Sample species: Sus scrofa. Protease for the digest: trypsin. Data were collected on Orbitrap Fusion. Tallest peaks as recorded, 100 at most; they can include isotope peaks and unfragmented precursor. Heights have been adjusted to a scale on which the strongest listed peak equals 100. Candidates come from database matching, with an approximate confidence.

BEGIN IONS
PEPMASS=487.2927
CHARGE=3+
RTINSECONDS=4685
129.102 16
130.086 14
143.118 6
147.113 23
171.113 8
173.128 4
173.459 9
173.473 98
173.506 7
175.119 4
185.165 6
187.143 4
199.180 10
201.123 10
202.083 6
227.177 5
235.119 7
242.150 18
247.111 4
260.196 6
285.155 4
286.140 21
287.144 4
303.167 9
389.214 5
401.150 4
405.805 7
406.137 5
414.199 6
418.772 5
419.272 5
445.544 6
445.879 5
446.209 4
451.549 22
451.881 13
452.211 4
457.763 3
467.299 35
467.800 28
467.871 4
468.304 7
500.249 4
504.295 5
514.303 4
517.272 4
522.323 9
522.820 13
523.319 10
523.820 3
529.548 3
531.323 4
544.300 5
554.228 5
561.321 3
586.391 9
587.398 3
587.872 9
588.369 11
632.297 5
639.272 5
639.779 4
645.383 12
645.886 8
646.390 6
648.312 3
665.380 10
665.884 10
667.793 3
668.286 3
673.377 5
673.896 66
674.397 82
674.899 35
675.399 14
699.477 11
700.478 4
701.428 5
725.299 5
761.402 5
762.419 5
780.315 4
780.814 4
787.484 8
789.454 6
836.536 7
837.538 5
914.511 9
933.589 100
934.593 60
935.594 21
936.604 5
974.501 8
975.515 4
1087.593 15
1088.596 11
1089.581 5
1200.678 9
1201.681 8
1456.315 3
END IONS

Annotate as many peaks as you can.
{"147.113": "y1 +K", "260.196": "y2 +L", "187.143": "y3++ +L", "586.391": "y5 +VN", "699.477": "y6 +I", "836.536": "y7 +H", "418.772": "y7++", "933.589": "y8 +P", "467.299": "y8++", "531.323": "y9++ +Q", "587.872": "y10++ +L", "645.383": "y11++ +D", "673.896": "y12++ +G", "171.113": "b2 +IG", "286.140": "b3 +D", "761.402": "b7", "1087.593": "b10 +IVN", "544.300": "b10++", "1200.678": "b11 +L", "129.102": "y1-H2O", "130.086": "y1-NH3", "522.820": "y9-NH3++", "665.380": "y12-NH3++", "143.118": "a2", "199.180": "int. LL-CO", "227.177": "int. LL", "235.119": "int. PH", "242.150": "int. LQ", "414.199": "int. GDLQ", "674.397": "int. PHIVNL", "287.144": "b3 13C", "419.272": "y7++ 13C", "467.800": "y8++ 13C", "468.304": "y8++ 13C2", "523.319": "y9-NH3++ 13C", "523.820": "y9-NH3++ 13C2", "587.398": "y5 13C", "588.369": "y10++ 13C", "645.886": "y11++ 13C", "646.390": "y11++ 13C2", "665.884": "y12-NH3++ 13C", "675.399": "int. PHIVNL 13C", "700.478": "y6 13C", "837.538": "y7 13C", "934.593": "y8 13C", "935.594": "y8 13C2", "936.604": "y8 13C3", "1088.596": "b10 13C", "1201.681": "b11 13C"}

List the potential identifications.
{"IGDLQPHIVNLLK": 0.99}

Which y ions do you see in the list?
y1, y2, y3, y5, y6, y7, y8, y9, y10, y11 and y12.

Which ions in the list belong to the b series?
b2, b3, b7, b10 and b11.

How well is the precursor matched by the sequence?
Taking 487.2926 as the calculated m/z, the error equals +0.3 ppm.